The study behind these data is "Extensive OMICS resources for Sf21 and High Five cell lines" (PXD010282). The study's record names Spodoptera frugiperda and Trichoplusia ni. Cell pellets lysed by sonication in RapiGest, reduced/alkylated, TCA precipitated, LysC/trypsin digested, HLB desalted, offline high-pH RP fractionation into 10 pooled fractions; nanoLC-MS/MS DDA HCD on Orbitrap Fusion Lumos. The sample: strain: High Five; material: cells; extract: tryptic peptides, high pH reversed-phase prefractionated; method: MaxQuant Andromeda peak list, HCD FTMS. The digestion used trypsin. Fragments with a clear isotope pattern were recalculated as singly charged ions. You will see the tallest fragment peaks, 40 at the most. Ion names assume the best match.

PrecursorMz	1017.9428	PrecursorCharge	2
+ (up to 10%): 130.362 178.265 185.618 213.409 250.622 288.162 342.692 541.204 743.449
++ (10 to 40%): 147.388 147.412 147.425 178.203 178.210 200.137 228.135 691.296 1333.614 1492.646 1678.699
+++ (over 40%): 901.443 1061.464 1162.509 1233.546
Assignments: y6 (691.296) | y9 (1061.464) | y10 (1162.509) | y11 (1233.546) | y13 (1492.646) | y15 (1678.699) | b2 (228.135) | a2 (200.137)
Candidates, best first:
1) NLEGEC[Carbamidomethyl]VATC[Carbamidomethyl]PIGC[Carbamidomethyl]QNGR [0.90]
Chemical formula: C79H131N27O30S3
Theoretical neutral mass: 2033.8717 Da
Precursor mass error: -0.3 ppm
Matched intensity: 57%
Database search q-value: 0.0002
Protein: Uncharacterized protein LOC113507720 (LOC113507720, A0A7E5WZZ0)
Location: 145-162
Observed mass: 2033.871 Da
Order not fixed by the main ion series: N1-L2, G4-E5, C6-V7, C10-I12, G13-R18